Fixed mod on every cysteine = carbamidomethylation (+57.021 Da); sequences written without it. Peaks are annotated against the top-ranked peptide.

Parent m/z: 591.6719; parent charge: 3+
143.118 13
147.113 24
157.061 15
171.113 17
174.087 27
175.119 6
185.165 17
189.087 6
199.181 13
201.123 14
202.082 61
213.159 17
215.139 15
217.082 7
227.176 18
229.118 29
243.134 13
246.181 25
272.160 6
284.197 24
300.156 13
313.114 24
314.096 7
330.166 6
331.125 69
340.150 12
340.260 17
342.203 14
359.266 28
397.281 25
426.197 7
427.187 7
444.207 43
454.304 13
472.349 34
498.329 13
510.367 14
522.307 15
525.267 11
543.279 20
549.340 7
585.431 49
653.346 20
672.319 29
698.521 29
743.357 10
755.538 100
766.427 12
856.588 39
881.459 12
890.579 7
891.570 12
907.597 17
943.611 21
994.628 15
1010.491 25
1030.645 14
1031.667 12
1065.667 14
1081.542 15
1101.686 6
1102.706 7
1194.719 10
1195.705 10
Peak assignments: {"147.113": "y(1) +K", "246.181": "y(2) +V", "359.266": "y(3) +L", "472.349": "y(4) +L", "585.431": "y(5) +L", "698.521": "y(6) +L", "755.538": "y(7) +G", "856.588": "y(8) +T", "943.611": "y(9) +S", "1030.645": "y(10) +S", "1101.686": "y(11) +A", "202.082": "b(2) +NS", "331.125": "b(3) +E", "444.207": "b(4) +I", "543.279": "b(5) +V", "672.319": "b(6) +E", "743.357": "b(7) +A", "313.114": "b(3)-H2O", "314.096": "b(3)-NH3", "426.197": "b(4)-H2O", "427.187": "b(4)-NH3", "525.267": "b(5)-H2O", "174.087": "a(2)", "185.165": "int. IV-CO", "189.087": "int. ST", "199.181": "int. LL-CO", "201.123": "int. VE-CO", "213.159": "int. IV", "215.139": "int. EI-CO", "217.082": "int. SE", "227.176": "int. LL", "229.118": "int. VE", "243.134": "int. EI", "272.160": "int. TGL", "284.197": "int. GLL", "330.166": "int. SEI", "340.260": "int. LLL", "342.203": "int. EIV", "397.281": "int. GLLL"}
Best match: NSEIVEASSTGLLLLVK - very high
Mods: none | Molecular formula: C78H137N19O27 | Monoisotopic mass: 1771.9931 Da | Precursor mass error: +0.4 ppm | Cleavages seen: 15 of 16 | Order not fixed by the main ion series: N1-S2
Probably mixed in: VAEDLMSLFR/2 at m/z 590.80, with b(2) 171.113, y(1) 175.119, b(3) 300.156, y(4) 522.307, y(5) 653.346, y(6) 766.427, y(7) 881.459, y(8) 1010.491

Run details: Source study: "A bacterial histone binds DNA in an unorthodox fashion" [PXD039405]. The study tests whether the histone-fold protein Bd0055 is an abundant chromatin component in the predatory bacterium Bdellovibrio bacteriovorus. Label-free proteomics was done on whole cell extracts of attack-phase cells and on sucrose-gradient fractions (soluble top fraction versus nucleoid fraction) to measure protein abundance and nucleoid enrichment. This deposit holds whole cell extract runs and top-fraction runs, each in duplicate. Protease used: trypsin. Fragmentation mode: HCD.